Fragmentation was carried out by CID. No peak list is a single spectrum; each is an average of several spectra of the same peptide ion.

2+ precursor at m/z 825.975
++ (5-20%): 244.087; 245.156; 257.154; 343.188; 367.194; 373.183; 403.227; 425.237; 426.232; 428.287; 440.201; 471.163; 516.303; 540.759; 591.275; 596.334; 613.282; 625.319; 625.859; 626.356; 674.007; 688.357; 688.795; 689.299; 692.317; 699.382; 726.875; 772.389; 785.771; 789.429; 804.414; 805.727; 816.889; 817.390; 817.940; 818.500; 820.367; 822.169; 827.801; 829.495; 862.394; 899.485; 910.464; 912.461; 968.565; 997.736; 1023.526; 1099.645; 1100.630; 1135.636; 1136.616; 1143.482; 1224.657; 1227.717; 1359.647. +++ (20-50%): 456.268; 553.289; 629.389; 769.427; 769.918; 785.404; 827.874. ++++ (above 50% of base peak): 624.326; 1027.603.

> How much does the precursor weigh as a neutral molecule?
By the relation M = (m/z − 1.00728) × 2, M is 1649.935 Da.

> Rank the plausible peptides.
LPVDQAPTSILIQQK - 99%

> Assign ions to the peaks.
1027.603 → y9
624.326 → b6
553.289 → b5
769.427 → y14++
769.918 → y14++ isotope
629.389 → y5
625.319 → b6 isotope
425.237 → b4
257.154 → y2-H2O
440.201 → PVDQ internal
403.227 → y3
516.303 → y4
596.334 → a6
829.495 → y7
804.414 → b8-H2O
1135.636 → b11
426.232 → b4 isotope

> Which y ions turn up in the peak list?
y3, y4, y5, y7, y9 and y14.